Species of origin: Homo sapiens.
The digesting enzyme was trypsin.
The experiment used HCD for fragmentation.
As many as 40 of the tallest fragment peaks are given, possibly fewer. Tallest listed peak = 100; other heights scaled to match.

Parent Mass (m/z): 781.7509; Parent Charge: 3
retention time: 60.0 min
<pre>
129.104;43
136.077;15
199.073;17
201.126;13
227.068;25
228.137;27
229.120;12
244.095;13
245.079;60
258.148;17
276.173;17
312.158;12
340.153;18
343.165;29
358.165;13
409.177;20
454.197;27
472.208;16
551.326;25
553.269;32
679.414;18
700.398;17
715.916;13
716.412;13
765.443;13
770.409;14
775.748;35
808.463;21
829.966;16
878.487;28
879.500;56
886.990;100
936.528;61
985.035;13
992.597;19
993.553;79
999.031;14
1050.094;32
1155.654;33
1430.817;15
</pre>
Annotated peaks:
  129.104 y1-H2O
  136.077 imm(Y)
  201.126 internal-DL-CO
  227.068 b2-H2O
  228.137 internal-LN
  229.120 internal-DL
  244.095 internal-NE
  245.079 b2
  258.148 y2-NH3
  276.173 internal-FK
  340.153 b3-H2O
  343.165 internal-DLN
  358.165 b3
  454.197 b4-H2O
  472.208 b4
  551.326 y4
  553.269 b5-H2O
  679.414 y5
  700.398 y17^3
  715.916 y11^2
  716.412 y11^2 M+1
  765.443 y12^2
  775.748 precursor-H2O^3
  808.463 y6
  829.966 y13^2
  878.487 y14-NH3^2
  879.500 y7
  886.990 y14^2
  936.528 y15^2
  985.035 y16-NH3^2
  992.597 y8
  993.553 y16^2
  1050.094 y17^2
  1155.654 y9
  1430.817 y11
Potential peptides:
- EDLNVNEVFKYLAEKYLQK	0.99
Mods: none
Molecular formula: C108H167N25O33
Error: +6.4 ppm
Cleavages seen: 13 of 18
Protein match: Ras-related protein Rab-23 (RAB23, Q9ULC3)
Residues: 154-172
Species: Homo sapiens
Observed mass: 2342.231 Da